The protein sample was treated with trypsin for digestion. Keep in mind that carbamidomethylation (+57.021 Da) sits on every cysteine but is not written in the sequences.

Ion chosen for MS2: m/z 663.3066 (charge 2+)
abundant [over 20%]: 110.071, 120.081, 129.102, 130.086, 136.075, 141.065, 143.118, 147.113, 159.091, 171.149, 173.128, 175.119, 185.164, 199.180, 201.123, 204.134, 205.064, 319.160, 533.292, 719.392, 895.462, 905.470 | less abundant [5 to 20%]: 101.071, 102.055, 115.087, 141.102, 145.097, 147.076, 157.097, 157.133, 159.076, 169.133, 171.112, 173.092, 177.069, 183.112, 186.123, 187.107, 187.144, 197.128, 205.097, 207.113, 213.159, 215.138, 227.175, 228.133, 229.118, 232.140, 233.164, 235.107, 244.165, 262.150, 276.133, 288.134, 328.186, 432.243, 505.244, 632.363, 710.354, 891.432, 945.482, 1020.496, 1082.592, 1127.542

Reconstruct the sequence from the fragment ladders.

Neutral mass 1324.599 Da (precursor m/z 663.3066, 2+).

From the C-terminus, the y series, with water plus one proton (19.018) as its origin:
y1 147.113: +128.095 = K
y2 204.134: +57.021 = G
y3 319.160: +115.026 = D
y4 432.243: +113.083 = L/I
y5 533.292: +101.049 = T
y6 632.363: +99.071 = V
y7 719.392: +87.029 = S
y8 905.470: +186.078 = W
y9 1020.496: +115.026 = D
The last y ion falls 305.11 short of MH+, which corresponds to a gap that this step does not resolve

Combined: {305.11}DWSVTLDGK. These steps give only the mass of each gap. Read L as L or I.

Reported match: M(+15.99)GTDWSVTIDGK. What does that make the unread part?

M(+15.99)GT accounts for the 305.11 gap (calc. 305.105).
Total: 1324.597 Da calculated, 1324.599 Da from the precursor.

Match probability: 0.99
Peak identities: 147.113 y1, 204.134 y2, 319.160 y3, 432.243 y4, 533.292 y5, 632.363 y6, 719.392 y7, 905.470 y8, 1020.496 y9, 205.064 b2, 129.102 y1-H2O, 130.086 y1-NH3, 186.123 y2-H2O, 187.107 y2-NH3, 141.065 b2-CH4SO, 177.069 a2, 159.091 imm. W